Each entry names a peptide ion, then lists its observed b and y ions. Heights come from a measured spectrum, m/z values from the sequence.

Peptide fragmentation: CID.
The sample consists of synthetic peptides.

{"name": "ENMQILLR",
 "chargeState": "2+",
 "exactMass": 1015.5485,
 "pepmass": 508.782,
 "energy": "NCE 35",
 "data": [[175.119, 22, "y1"], [244.093, 4, "b2"], [288.203, 53, "y2"], [321.719, 1, "y5++"], [375.133, 3, "b3"], [387.239, 10, "y6++"], [401.287, 100, "y3"], [444.260, 2, "y7++"], [514.371, 41, "y4"], [616.276, 5, "b5"], [642.430, 21, "y5"], [729.360, 5, "b6"], [773.470, 12, "y6"], [842.444, 6, "b7"]]}

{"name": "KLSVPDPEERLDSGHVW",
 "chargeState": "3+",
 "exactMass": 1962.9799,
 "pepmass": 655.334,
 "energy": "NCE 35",
 "data": [[205.097, 5, "y1"], [242.186, 3, "b2"], [304.166, 10, "y2"], [428.287, 10, "b4"], [441.224, 2, "y3"], [485.249, 3, "y8++"], [498.246, 9, "y4"], [549.770, 30, "y9++"], [576.306, 2, "b10++"], [585.278, 12, "y5"], [632.848, 3, "b11++"], [640.366, 81, "b6"], [662.818, 89, "y11++"], [690.362, 17, "b12++"], [700.305, 2, "y6"], [720.331, 2, "y12++"], [733.878, 1, "b13++"], [737.419, 1, "b7"], [762.389, 19, "b14++"], [768.857, 73, "y13++"], [813.389, 3, "y7"], [818.392, 9, "y14++"], [830.918, 100, "b15++"], [861.908, 59, "y15++"], [866.462, 13, "b8"], [880.452, 32, "b16++"], [918.450, 64, "y16++"], [969.490, 1, "y8"], [995.504, 1, "b9"], [1098.533, 1, "y9"], [1324.628, 2, "y11"]]}

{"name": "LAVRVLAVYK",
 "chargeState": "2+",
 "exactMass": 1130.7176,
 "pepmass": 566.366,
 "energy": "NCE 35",
 "data": [[310.176, 28, "y2"], [362.247, 2, "b7++"], [409.245, 6, "y3"], [440.298, 3, "b4"], [474.305, 3, "y8++"], [480.282, 8, "y4"], [509.824, 3, "y9++"], [539.366, 4, "b5"], [593.366, 2, "y5"], [652.450, 11, "b6"], [692.434, 3, "y6"], [723.488, 23, "b7"], [822.556, 100, "b8"], [848.535, 1, "y7"], [947.604, 2, "y8"], [985.619, 46, "b9"]]}